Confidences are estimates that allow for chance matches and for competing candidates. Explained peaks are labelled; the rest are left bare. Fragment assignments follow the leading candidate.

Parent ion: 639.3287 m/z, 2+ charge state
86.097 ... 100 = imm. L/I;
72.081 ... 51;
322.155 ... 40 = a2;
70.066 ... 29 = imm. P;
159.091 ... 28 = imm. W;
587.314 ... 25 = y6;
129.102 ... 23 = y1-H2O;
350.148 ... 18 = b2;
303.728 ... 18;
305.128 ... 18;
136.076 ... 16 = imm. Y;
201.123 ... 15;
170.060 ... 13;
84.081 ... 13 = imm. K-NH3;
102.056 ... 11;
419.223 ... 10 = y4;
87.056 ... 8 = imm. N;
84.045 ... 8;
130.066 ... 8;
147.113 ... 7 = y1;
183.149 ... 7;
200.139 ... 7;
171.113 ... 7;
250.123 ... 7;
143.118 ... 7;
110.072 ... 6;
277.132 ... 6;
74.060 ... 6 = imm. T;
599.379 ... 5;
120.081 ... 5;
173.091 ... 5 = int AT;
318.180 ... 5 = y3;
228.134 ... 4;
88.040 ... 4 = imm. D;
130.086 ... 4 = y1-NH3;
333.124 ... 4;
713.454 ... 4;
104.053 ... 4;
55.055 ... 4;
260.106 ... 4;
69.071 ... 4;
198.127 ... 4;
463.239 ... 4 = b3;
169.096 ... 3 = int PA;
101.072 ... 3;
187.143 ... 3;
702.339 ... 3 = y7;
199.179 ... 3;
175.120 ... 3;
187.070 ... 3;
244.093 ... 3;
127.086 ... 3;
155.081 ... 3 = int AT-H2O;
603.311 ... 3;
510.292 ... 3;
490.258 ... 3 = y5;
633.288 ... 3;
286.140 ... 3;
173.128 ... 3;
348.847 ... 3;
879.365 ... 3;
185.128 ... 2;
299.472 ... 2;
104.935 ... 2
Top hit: WYLIDPATGNK
Confidence: 99%
Elemental formula: C60H88N14O17 | Precursor mass error: -1.8 ppm | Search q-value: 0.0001 | Protein: Lysozyme (R53137_KAKDMLNK_00469, A0ABM9MQY5) | Residues: 266-276 | Neutral mass: 1276.643 Da | Residues the ladder does not order: W1-Y2, G9-N10

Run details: The biological source of the sample is Fructobacillus tropaeoli. Sample conditions: strain: CRL 2034; material: cell-free extract; medium: MRSf; time: 24 h growth; extract: size-exclusion chromatography selenium peak fraction, trypsin digest. Proteins were cut into peptides with trypsin. The fragmentation method was HCD, and the measurements were made on Q Exactive HF.